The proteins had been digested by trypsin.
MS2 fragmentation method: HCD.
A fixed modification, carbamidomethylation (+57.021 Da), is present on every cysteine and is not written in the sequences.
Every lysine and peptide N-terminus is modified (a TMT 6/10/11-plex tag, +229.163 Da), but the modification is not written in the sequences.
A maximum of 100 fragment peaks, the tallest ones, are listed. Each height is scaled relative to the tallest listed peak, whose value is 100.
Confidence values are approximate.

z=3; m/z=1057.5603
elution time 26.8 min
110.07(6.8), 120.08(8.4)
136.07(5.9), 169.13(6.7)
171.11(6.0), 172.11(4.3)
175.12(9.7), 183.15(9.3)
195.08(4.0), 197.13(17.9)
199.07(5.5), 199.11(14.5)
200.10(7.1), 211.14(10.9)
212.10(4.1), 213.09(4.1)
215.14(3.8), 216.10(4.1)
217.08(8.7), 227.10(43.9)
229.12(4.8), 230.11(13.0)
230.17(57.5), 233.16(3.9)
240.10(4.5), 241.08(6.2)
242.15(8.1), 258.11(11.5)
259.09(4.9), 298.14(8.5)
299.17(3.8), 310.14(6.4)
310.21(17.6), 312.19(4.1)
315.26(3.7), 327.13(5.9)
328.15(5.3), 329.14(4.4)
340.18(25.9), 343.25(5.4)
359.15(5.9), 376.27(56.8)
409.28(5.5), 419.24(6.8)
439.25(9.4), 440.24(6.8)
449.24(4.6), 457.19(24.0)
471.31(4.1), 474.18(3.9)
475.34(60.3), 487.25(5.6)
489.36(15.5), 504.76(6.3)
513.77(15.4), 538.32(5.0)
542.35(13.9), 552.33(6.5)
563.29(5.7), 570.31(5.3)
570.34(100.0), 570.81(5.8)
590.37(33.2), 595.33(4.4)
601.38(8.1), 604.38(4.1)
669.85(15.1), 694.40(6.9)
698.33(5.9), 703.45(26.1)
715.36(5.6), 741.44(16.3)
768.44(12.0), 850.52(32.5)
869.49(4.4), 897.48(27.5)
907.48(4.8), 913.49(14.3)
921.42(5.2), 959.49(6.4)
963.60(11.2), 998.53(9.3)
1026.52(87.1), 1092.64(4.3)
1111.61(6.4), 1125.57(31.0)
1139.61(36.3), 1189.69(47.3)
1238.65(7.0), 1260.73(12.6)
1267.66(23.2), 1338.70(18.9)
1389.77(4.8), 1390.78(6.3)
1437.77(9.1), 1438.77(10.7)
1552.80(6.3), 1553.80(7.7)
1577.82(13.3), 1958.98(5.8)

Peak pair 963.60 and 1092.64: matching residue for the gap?
Here the gap is 129.04, a match for glutamate (E) with its residue mass of 129.04.

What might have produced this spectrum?
PSRPTEEIQAVDTQEAPEIFLDVK, 99%

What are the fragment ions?
mz,ion
120.08,imm. F
171.11,int(AV)
172.11,int(QA-CO)
199.07,int(DT-H2O)
199.11,int(PT)
200.10,int(QA)
212.10,int(TQ-H2O)
217.08,int(DT)
227.10,int(PE)
229.12,int(LD)
230.11,int(TQ)
230.17,intact tag
240.10,int(QE-H2O)
241.08,int(EE-H2O)
242.15,int(IQ)
258.11,int(QE)
259.09,int(EE)
298.14,int(EAP)
299.17,int(QAV)
310.14,int(PTE-H2O)
328.15,int(PTE)
329.14,int(QEA)
340.18,int(PEI)
359.15,int(TQE)
376.27,y1
440.24,b6-H2O^2+
449.24,b6^2+
457.19,int(PTEE)
474.18,int(DTQE)
475.34,y2
487.25,int(PEIF)
504.76,b7-H2O^2+
513.77,b7^2+
538.32,y7-NH3^2+
542.35,a3
552.33,b3-H2O
570.31,b8^2+
570.34,b3
570.81,b8^2+ isotope
590.37,y3
669.85,b10^2+
698.33,int(PTEEIQ)
703.45,y4
768.44,b5
850.52,y5
869.49,a6
897.48,b6
963.60,y6
998.53,a7
1026.52,b7
1092.64,y7
1111.61,a8
1139.61,b8
1189.69,y8
1260.73,y9
1267.66,b9
1338.70,b10
1389.77,y10
1390.78,y10 isotope
1437.77,b11
1438.77,b11 isotope
1552.80,b12
1553.80,b12 isotope

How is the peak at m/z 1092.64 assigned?
The peak at m/z 1092.64 is the ion y7, which here means the last 7 residues (EIFLDVK), charge 1+.

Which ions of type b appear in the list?
b3, b5, b6, b7, b8, b9, b10, b11 and b12.